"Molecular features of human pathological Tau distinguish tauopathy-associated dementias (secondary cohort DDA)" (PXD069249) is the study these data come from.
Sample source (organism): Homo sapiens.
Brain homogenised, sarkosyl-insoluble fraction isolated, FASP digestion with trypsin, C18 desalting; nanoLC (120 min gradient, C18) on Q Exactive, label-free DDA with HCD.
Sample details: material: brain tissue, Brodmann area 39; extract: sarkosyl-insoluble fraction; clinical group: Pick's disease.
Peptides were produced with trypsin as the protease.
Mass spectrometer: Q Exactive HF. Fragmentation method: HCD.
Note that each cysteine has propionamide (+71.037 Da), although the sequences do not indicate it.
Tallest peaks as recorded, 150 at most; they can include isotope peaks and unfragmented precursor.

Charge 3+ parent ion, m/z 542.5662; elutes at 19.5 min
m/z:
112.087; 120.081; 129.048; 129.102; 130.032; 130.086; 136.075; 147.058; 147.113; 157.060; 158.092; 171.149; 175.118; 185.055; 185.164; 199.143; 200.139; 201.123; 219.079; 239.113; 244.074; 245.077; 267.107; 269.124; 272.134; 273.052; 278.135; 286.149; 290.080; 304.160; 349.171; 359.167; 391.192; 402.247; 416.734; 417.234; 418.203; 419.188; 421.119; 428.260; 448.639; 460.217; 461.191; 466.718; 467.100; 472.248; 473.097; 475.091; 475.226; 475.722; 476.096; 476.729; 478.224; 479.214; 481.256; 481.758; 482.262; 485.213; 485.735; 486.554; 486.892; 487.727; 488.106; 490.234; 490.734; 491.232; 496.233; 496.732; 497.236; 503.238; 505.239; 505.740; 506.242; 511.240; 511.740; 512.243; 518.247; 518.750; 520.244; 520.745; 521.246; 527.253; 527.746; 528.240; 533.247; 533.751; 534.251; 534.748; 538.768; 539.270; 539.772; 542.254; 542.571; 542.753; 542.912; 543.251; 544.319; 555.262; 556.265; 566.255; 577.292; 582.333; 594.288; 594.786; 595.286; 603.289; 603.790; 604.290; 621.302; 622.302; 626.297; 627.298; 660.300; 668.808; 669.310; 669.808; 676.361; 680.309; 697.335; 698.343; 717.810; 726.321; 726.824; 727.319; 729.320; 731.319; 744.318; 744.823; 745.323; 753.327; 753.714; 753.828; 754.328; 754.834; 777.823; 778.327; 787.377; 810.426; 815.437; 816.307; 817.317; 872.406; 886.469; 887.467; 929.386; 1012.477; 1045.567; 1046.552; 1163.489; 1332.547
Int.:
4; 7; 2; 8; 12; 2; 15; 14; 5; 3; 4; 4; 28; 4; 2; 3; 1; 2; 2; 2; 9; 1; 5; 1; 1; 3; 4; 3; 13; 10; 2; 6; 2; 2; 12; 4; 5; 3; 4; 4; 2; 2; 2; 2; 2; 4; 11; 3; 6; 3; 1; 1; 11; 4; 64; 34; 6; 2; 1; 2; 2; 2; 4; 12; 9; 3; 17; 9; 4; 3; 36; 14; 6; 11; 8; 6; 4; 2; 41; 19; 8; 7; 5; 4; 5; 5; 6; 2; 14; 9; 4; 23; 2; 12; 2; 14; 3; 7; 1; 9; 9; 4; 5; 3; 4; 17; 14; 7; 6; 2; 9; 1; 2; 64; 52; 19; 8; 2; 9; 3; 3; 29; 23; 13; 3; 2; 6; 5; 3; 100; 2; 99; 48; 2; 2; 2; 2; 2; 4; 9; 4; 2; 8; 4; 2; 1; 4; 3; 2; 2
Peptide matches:
1) CDMEDERVVSSER (0.99)
Mods: only the fixed ones
Molecular formula: C62H104N20O27S2
Calculated mass: 1624.6821 Da
Mass error: -3.3 ppm
Residues the ladder does not order: none
What each peak is: 112.087: imm(R-17), 147.058: a1, 158.092: y1-17, 175.118: y1, 286.149: y2-18, 290.080: b2, 304.160: y2, 391.192: y3, 416.734: y7^2, 417.234: y7^2 M+1, 421.119: b3, 460.217: y4-18, 472.248: y8-18^2, 478.224: y4, 481.256: y8^2, 481.758: y8^2 M+1, 482.262: y8^2 M+2, 538.768: y9^2, 539.270: y9^2 M+1, 539.772: y9^2 M+2, 577.292: y5, 594.288: y10-18^2, 594.786: y10-18^2 M+1, 595.286: y10-18^2 M+2, 603.289: y10^2, 603.790: y10^2 M+1, 604.290: y10^2 M+2, 660.300: y11-17^2, 668.808: y11^2, 669.310: y11^2 M+1, 669.808: y11^2 M+2, 676.361: y6, 717.810: y12-17^2, 726.321: y12^2, 726.824: y12^2 M+1, 727.319: y12^2 M+2, 815.437: y7-17